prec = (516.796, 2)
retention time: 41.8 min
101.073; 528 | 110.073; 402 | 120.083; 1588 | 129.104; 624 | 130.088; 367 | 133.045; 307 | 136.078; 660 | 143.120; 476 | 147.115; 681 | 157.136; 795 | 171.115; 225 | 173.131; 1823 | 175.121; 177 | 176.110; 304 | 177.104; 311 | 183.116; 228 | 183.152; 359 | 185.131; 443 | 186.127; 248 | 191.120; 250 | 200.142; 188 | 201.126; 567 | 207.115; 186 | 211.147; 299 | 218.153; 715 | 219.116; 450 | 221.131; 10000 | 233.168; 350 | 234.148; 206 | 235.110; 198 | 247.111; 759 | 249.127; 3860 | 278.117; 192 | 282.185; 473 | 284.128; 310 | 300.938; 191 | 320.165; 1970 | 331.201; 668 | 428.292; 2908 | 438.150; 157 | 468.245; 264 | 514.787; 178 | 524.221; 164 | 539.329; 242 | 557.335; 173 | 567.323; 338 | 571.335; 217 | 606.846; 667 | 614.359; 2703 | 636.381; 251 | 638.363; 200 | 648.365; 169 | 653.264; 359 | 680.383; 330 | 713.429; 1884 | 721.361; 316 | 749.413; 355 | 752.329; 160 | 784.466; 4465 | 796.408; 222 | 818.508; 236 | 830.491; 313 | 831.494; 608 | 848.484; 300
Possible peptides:
1) TFAVGEPIAK (99%)
PTMs: none
Calculated mass: 1031.5651 Da
Bonds covered: 7 of 9
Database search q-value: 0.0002
Measured neutral mass: 1031.577 Da
Order not fixed by the main ion series: T1-F2, P7-I8
Annotation: 120.083 is F immonium, 129.104 is y1-H2O, 130.088 is y1-NH3, 143.120 is int. AV-CO, 147.115 is y1, 157.136 is int. IA-CO, 171.115 is int. AV, 183.152 is int. PI-CO, 185.131 is int. IA, 191.120 is int. FA-CO, 200.142 is y2-H2O, 201.126 is y2-NH3, 211.147 is int. PI, 218.153 is y2, 219.116 is int. FA, 221.131 is a2, 249.127 is b2, 282.185 is int. PIA, 284.128 is int. GEP, 320.165 is b3, 428.292 is y4, 539.329 is y5-H2O, 557.335 is y5, 614.359 is y6, 713.429 is y7, 784.466 is y8

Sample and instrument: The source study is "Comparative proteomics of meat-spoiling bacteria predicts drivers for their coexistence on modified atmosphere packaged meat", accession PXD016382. Sample conditions: material: bacterial cells; medium: meat simulation medium; time: exponential growth phase. Proteolytic enzyme: trypsin. Fragment spectra were generated by HCD and measured on Q Exactive HF-X.